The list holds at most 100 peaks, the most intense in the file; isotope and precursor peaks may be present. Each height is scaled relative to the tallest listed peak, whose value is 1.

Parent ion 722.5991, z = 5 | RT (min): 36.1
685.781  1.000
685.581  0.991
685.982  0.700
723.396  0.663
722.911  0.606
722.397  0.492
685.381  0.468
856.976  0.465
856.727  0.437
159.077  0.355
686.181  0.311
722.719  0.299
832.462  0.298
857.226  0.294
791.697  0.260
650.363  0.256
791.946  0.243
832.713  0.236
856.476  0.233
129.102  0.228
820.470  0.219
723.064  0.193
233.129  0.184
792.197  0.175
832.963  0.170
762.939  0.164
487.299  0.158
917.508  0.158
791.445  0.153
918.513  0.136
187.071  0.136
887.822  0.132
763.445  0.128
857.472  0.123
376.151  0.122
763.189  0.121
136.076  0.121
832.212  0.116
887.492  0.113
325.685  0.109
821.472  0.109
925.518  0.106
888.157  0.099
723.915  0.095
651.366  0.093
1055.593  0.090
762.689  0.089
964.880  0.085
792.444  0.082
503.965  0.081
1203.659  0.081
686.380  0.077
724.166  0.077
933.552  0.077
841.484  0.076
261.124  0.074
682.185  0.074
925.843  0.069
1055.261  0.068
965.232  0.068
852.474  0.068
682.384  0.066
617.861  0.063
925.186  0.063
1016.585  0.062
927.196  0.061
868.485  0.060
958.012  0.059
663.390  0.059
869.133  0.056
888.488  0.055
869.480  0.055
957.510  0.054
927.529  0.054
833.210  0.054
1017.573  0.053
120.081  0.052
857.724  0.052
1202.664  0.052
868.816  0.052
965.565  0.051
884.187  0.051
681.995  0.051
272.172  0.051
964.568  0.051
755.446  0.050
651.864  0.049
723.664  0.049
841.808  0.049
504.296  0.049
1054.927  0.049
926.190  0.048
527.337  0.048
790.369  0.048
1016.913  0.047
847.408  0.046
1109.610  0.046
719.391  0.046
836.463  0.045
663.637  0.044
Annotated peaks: 120.081: immonium F; 136.076: immonium Y; 159.077: a2; 187.071: b2; 272.172: y2; 325.685: y5²⁺; 487.299: y4; 503.965: y13³⁺; 504.296: y13³⁺ 13C; 617.861: y11²⁺; 650.363: y5; 651.366: y5 13C; 685.381: y30⁵⁺; 685.581: y30⁵⁺ 13C; 685.781: y30⁵⁺ 13C2; 685.982: y30⁵⁺ 13C3; 755.446: y13²⁺; 820.470: y7; 821.472: y7 13C; 868.485: y15-NH3²⁺; 933.552: y8; 964.568: y25³⁺; 1016.585: y27³⁺; 1016.913: y27³⁺ 13C; 1054.927: y28³⁺; 1055.261: y28³⁺ 13C; 1055.593: y28³⁺ 13C2; 1203.659: precursor³⁺
Interpretation: DAPYDGVLEKPLRITGMKDFKTSLLGIYSKPR (firm)
PTMs: none
Mass error: +4.3 ppm
Explained intensity: 36%
Bonds covered: 11 of 31
From protein: beta-galactosidase (Amuc_0824, B2UQC2)
Residues: 334-365
Order taken from the database: D1-A2, P3-Y4, G6-V7, L8-D19, F20-K21, T22-L24, G26-I27, S29-K30, P31-R32

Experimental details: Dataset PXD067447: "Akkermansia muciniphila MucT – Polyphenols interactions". The specimen is from Akkermansia muciniphila ATCC BAA-835. Conditions of this sample: strain: MucT (ATCC BAA-835); material: cells; medium: basal medium; treatment: vehicle control; time: 12 h. Protease for the digest: trypsin. The peptide ions were fragmented by HCD; the mass spectrometer was Orbitrap Exploris 480.